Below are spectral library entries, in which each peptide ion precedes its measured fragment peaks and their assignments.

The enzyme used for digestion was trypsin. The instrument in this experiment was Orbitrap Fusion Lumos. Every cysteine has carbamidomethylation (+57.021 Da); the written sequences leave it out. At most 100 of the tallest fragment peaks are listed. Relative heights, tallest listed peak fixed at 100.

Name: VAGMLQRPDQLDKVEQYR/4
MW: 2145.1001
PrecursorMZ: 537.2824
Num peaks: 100
101.0703 2 imm. Q
104.0527 5 imm. M
113.0706 6
120.0807 2
129.1021 16
130.0863 1
143.1177 31 a2+
147.1121 3
157.1328 2
161.0739 5 internal-GM-CO
171.1126 18 b2+
173.1280 2
175.1192 4 y1+
189.0686 3 internal-GM
201.1227 2
215.0842 1
217.1357 2
226.1184 4
228.1336 5 b3+
242.1489 10 internal-LQ
244.1280 3 internal-DK
260.1057 3 internal-AGM
300.1907 1
321.1557 2 y2-NH3+
338.1812 2 y2+
345.1907 1
369.2269 1
373.1895 2 internal-MLQ
403.2127 1 y6-NH3++
428.2843 2
442.7663 2
463.7290 2
466.2414 7 y3+
480.2353 2
480.7353 3
497.2451 2 internal-QRPD
516.2867 3
525.7816 2 y8++
569.2561 1 internal-PDQLD
577.2731 1 y4-H2O+
586.3130 5
589.8059 5 y9++
595.2823 29 y4+
597.3219 4
610.3248 5
617.3672 2
625.3016 2
640.3307 4 y15+++
657.3459 2
677.6779 3
694.3497 38 y5+
695.8516 4 y11++
717.4162 4
718.4183 8
726.3205 1
726.8783 2 b13++
730.3849 1
738.3877 3
775.3746 22
798.3920 10
822.4442 26 y6+
828.9278 2 y13-H2O++
830.4290 2
831.4996 2
853.4217 5
855.4276 1
856.4332 2
858.4496 3
869.4293 8
872.4271 81
884.5218 2
902.5372 7
926.4428 7
937.4708 23 y7+
966.4958 5
988.4943 5 y16++
989.0133 3
997.4775 4
1039.5276 2
1040.5449 2
1050.5569 4 y8+
1154.5554 12
1161.5973 12 y9-NH3+
1178.5886 2
1225.5948 6
1381.7157 4
1390.6689 1
1529.7737 4 y12-NH3+
1546.7992 8 y12+
1639.8055 5
1657.8300 9 y13-NH3+
1674.8510 33 y13+
1769.9071 9
1787.9355 56 y14+
1917.9596 8
1940.9438 2
1957.9786 13 y16-H2O+
1975.9969 100 y16+
2029.0333 5 y17-H2O+
2047.0328 77 y17+
Match confidence: almost certain

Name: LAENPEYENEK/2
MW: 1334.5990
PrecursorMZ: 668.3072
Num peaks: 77
102.0549 4 imm. E
129.1022 3 y1-H2O+
130.0862 1 y1-NH3+
147.1128 3 y1+
157.1334 25 a2+
173.0920 3 internal-AE-CO
181.0608 2
183.1126 3
185.1283 30 b2+
198.0876 2
199.0715 2
199.1073 3 internal-PE-CO
201.0868 6 internal-AE
209.0554 2
212.1030 1 internal-NP
216.0977 3 internal-EN-CO
226.0820 9 internal-EN-H2O
227.0650 2
227.1031 6 internal-PE
237.1233 2
244.0925 9 internal-EN
244.1654 1
258.1442 2 y2-H2O+
276.1550 2 y2+
286.1754 2 a3+
293.1127 1 internal-EY
296.1597 1 b3-H2O+
314.1706 9 b3+
315.1302 5 internal-AEN
323.1340 1 internal-ENP-H2O
324.1162 2
341.1445 2 internal-ENP
373.1736 3 y3-NH3+
383.1921 4
390.2040 10
400.2187 1 a4+
407.1545 2 internal-YEN
411.1833 1 b4-NH3+
428.2137 3 b4+
452.1774 1
453.1607 1
484.2032 1
486.1850 1
501.2314 3 y4-H2O+
503.2079 1 y8-NH3++
519.2419 10 y4+
536.1963 1 internal-EYEN
616.2239 3
633.2499 5 internal-PEYEN
637.2840 1 b6-NH3+
665.2813 2 y5-NH3+
682.3034 23 y5+
734.2986 2
745.2677 2
762.2937 7 internal-PEYENE
780.3000 2
793.3362 5 y6-H2O+
811.3459 10 y6+
821.3330 1
872.3781 2
873.3701 1
876.3345 2
890.3881 6 y7-H2O+
891.3730 6 y7-NH3+
908.3983 100 y7+
988.3892 6
1003.4358 2
1005.4110 4 y8-NH3+
1022.4411 14 y8+
1033.4149 1
1133.4705 5 y9-H2O+
1151.4833 11 y9+
1162.4541 4
1205.5020 1 y10-NH3+
1222.5192 7 y10+
1233.4945 2
1335.6072 2 p+
Match confidence: almost certain

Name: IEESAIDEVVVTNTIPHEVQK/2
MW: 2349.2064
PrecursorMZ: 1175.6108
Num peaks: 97
129.1016 1 y1-H2O+
201.1230 1 internal-VT
215.1383 5 a2+
216.0965 1 internal-TN
229.1167 2 internal-ID
235.1184 10 internal-PH
243.1333 10 b2+
245.0759 3 internal-DE
254.1485 2 internal-SAI-H2O
258.1441 3 y2-NH3+
259.0917 4 internal-EE
270.1078 2 internal-ESA-H2O
272.1593 2 internal-SAI
275.1717 2 y2+
288.1191 2 internal-ESA
310.1021 1
328.1142 3 internal-EES-H2O
328.1849 1 internal-EVV
344.1442 4 internal-DEV
346.1224 2 internal-EES
358.1596 5 internal-IDE
364.1617 14 internal-PHE
372.1779 5 b3+
374.2392 5 y3+
381.1411 2
383.1915 6
394.1706 2
399.1493 7
401.2020 3 internal-ESAI
417.1604 6 internal-EESA
435.2321 2
443.2114 3 internal-DEVV
457.2283 3 internal-IDEV
459.2086 3 b4+
463.2287 13 internal-PHEV
484.2492 2
494.2329 1 internal-HEVQ
498.2158 4
502.2513 4 a5+
503.2825 7 y4+
512.2318 9 b5-H2O+
516.2277 4
530.2440 13 b5+
556.2947 2
573.2797 1
574.2626 1
580.2962 1
591.2869 10 internal-PHEVQ
597.2836 2
609.3052 2
615.3048 2
625.3158 1 b6-H2O+
627.2464 2
629.3145 1
640.3419 6 y5+
643.3268 4 b6+
645.2703 2
650.3312 1
714.3604 1
719.3789 9 y6-H2O+
726.3307 2
737.3929 100 y6+
740.3455 1 b7-H2O+
744.3355 2
756.3030 3
758.3608 4 b7+
774.3099 2
793.3839 2
841.3823 2
850.4789 5 y7+
855.3729 3
857.4225 1
859.4046 1 a8+
873.3884 4
887.3954 4 b8+
892.4494 3
951.5255 4 y8+
968.4560 1 b9-H2O+
972.4519 1
986.4606 4 b9+
991.5227 4
1065.5631 7 y9+
1085.5392 2 b10+
1090.5826 2
1119.5807 2
1149.5815 1 y10-NH3+
1166.6116 16 y10+
1247.6562 3 y11-H2O+
1265.6831 16 y11+
1347.7190 1 y12-NH3+
1364.7478 16 y12+
1366.7734 2
1463.8187 6 y13+
1592.8608 4 y14+
1707.8914 3 y15+
1708.8756 5
1821.9847 2
Match confidence: almost certain

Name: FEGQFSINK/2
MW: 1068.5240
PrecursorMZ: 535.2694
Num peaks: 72
101.0709 1 imm. Q
102.0550 4 imm. E
120.0807 100 imm. F
129.1022 9 y1-H2O+
130.0863 2 y1-NH3+
147.1128 5 y1+
169.0608 3
173.1281 1 internal-SI-CO
186.0897 15
200.1392 6 internal-IN-CO
201.1233 1 internal-SI
204.1012 2
209.0918 1
226.1184 6
228.1342 2 internal-IN
231.1128 3
235.1072 2 internal-FS
243.1457 2 y2-H2O+
244.1288 6 y2-NH3+
249.1231 77 a2+
261.1555 29 y2+
277.1180 33 b2+
288.1344 1
297.1192 7 internal-EGQ-H2O
315.1273 4 internal-EGQ
330.1814 3
333.1550 4 internal-GQF
334.1386 5 b3+
351.1658 7
357.2142 1 y3-NH3+
368.1923 2
374.2393 9 y3+
385.1499 2
399.1648 1
402.1761 6
403.1659 2
420.1873 6 internal-GQFS
422.2077 5
434.1961 1
444.1827 2 b4-H2O+
461.2714 19 y4+
462.2012 2 b4+
463.2165 2
470.2418 2
487.2674 1
498.2358 2
505.2773 2
513.2076 2
514.1978 1
515.2607 6
531.2151 2
533.2696 3
549.2303 1
560.2791 2
590.3310 1 y5-H2O+
591.3242 1
608.3409 22 y5+
630.2886 1
644.3029 2
718.3867 2 y6-H2O+
719.3729 4 y6-NH3+
736.3989 3 y6+
746.3580 3
758.3770 2
775.4115 1 y7-H2O+
776.3930 7 y7-NH3+
793.4194 77 y7+
843.4104 10
887.4252 1
904.4492 8 y8-H2O+
922.4619 21 y8+
932.4448 3
Match confidence: almost certain